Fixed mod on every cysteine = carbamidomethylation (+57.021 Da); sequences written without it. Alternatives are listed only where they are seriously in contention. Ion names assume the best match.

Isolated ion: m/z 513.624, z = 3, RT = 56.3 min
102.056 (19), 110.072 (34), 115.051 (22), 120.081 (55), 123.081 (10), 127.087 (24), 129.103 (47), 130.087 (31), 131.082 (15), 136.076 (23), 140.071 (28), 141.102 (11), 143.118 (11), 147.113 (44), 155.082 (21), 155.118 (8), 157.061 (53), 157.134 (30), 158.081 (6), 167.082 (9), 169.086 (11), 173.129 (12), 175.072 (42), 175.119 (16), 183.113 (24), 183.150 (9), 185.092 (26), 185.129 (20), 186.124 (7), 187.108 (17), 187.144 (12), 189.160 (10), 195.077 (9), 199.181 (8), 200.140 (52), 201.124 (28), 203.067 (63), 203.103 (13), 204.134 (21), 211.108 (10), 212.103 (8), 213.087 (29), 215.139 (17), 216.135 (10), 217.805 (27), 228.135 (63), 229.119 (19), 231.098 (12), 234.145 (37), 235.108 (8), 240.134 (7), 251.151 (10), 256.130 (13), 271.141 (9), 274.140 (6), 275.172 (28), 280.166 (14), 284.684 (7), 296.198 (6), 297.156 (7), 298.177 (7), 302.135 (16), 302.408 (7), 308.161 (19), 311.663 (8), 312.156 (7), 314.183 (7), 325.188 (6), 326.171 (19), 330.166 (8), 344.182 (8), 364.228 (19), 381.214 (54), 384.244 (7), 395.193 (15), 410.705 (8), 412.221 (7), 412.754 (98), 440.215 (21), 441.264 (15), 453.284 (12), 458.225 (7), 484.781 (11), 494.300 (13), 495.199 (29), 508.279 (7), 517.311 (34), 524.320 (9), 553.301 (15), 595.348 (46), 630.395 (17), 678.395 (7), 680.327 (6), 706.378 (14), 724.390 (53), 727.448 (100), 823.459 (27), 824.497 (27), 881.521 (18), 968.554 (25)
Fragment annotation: 147.113 (y1), 204.134 (y2), 275.172 (y3), 517.311 (y4), 630.395 (y5), 727.448 (y6), 364.228 (y6^2), 824.497 (y7), 412.754 (y7^2), 881.521 (y8), 441.264 (y8^2), 968.554 (y9), 484.781 (y9^2), 231.098 (b2), 344.182 (b3), 458.225 (b4), 129.103 (y1-H2O), 130.087 (y1-NH3), 186.124 (y2-H2O), 187.108 (y2-NH3), 213.087 (b2-H2O), 326.171 (b3-H2O), 440.215 (b4-H2O), 553.301 (b5-H2O), 102.056 (a1), 203.103 (a2), 453.284 (internal PLK[+114.0429]), 524.320 (internal PLK[+114.0429]A), 678.395 (internal PPLK[+114.0429]AG)
Best hit: ETLNISGPPLK[+114.0429]AGK
Chance of being right: 99%
Close rivals: none in contention
PTMs: a diglycine remnant of ubiquitin on K11
Molecular formula: C67H115N19O22
Backbone bonds with an ion: 12 of 13
From protein: Cytosol aminopeptidase (LAP3, P28838)
Protein's organism: Homo sapiens
Stretches of unproven order: E1-T2
Another precursor seems to contribute: SDVETIFSK (2+, m/z 513.26): 203.067 (b2), 234.145 (y2), 302.135 (b3), 381.214 (y3), 494.300 (y4), 595.348 (y5), 724.390 (y6), 823.459 (y7)

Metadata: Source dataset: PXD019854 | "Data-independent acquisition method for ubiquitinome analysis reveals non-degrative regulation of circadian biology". The sample was obtained from Homo sapiens. Sample conditions: strain: U2OS; material: cells; treatment: MG132 (proteasome inhibitor); dose: 10 µM; time: 4 h; medium: DMEM with 10% fetal bovine serum; extract: diGly (K-ε-GG) antibody enrichment; fraction: pool P2. The protease here was trypsin. Spectra were recorded on Q Exactive using HCD fragmentation.